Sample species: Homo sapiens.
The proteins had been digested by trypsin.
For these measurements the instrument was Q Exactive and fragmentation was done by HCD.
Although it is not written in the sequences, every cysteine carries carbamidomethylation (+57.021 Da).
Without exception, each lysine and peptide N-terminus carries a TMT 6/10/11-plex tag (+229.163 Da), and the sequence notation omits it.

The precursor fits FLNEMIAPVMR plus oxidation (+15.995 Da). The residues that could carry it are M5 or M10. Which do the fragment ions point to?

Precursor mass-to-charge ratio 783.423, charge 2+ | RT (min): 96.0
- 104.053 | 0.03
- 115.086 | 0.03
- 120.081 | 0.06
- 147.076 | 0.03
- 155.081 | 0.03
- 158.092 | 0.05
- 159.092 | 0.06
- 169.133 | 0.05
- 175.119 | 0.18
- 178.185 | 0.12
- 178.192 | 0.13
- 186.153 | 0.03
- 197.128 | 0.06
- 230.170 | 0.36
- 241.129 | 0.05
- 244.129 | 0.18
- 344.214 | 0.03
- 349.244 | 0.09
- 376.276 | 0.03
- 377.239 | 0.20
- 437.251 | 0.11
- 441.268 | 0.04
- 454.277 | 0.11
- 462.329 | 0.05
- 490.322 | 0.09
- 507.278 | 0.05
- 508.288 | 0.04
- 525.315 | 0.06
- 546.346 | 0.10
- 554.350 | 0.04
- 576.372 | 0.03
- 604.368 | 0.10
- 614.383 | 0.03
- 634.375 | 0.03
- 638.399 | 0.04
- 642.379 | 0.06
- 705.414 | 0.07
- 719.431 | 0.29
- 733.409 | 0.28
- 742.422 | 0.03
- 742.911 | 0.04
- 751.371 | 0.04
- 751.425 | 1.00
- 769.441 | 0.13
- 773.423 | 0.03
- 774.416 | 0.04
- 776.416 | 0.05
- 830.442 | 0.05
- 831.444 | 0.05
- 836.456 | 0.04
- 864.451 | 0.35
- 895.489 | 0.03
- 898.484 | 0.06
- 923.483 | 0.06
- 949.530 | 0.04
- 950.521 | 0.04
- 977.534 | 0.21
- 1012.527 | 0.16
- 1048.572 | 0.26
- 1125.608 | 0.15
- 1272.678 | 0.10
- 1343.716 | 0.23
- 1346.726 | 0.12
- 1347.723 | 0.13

site: M10 | peptide: FLNEMIAPVM(ox)R. A fit to b(5) at 864.451, b(6) at 977.534 and b(7) at 1048.572 is obtained with M10 and not with M5.

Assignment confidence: 0.99
Ion assignments:
- 175.119: y(1)
- 377.239: b(1)
- 490.322: b(2)
- 604.368: b(3)
- 733.409: b(4)
- 864.451: b(5)
- 977.534: b(6)
- 1048.572: b(7)
- 158.092: y(1)-NH3
- 454.277: y(4)-CH4SO
- 525.315: y(5)-CH4SO
- 638.399: y(6)-CH4SO
- 769.441: y(7)-CH4SO
- 898.484: y(8)-CH4SO
- 1012.527: y(9)-CH4SO
- 1125.608: y(10)-CH4SO
- 349.244: a(1)
- 462.329: a(2)
- 576.372: a(3)
- 705.414: a(4)
- 836.456: a(5)
- 751.425: parent-CH4SO++
- 774.416: parent-H2O++
- 104.053: immonium M
- 120.081: immonium F
- 230.170: tag ion